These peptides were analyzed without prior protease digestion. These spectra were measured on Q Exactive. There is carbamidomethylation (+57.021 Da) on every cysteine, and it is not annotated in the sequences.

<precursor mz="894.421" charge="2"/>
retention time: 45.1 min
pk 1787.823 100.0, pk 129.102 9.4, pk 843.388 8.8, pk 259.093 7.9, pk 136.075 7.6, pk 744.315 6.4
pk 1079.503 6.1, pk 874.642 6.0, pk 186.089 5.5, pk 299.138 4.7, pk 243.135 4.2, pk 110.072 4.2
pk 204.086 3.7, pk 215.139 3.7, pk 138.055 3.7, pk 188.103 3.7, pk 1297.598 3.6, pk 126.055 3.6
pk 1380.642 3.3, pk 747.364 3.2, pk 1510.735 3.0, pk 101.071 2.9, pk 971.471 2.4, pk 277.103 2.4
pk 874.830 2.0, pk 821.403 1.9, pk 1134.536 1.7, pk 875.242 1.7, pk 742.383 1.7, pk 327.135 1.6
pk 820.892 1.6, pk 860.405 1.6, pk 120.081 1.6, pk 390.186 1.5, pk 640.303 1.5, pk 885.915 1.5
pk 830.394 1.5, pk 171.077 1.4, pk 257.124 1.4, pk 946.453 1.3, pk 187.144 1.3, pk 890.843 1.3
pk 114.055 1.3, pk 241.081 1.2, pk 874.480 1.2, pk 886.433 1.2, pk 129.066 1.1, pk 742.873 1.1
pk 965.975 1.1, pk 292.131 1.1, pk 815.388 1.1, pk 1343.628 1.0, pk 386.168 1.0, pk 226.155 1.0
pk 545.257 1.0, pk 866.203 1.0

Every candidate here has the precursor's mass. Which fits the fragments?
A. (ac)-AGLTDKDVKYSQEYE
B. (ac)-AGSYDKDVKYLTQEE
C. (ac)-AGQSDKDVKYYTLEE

(ac)-AGQSDKDVKYYTLEE, listed as C. Matching the b and y ions to the spectrum gives 3 for A, 4 for B and 12 for C.

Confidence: 0.99
Matched peaks:
1787.823 → precursor
843.388 → b8
259.093 → y2-H2O
136.075 → immonium Y
744.315 → b7
299.138 → b3
1297.598 → b11
1380.642 → b12-H2O
747.364 → b13-H2O 2+
101.071 → immonium Q
971.471 → b9
277.103 → y2
1134.536 → b10
820.892 → b14 2+
390.186 → y3
640.303 → b11-H2O 2+
885.915 → precursor-NH3 2+
171.077 → b2
114.055 → b1
815.388 → a8
386.168 → b4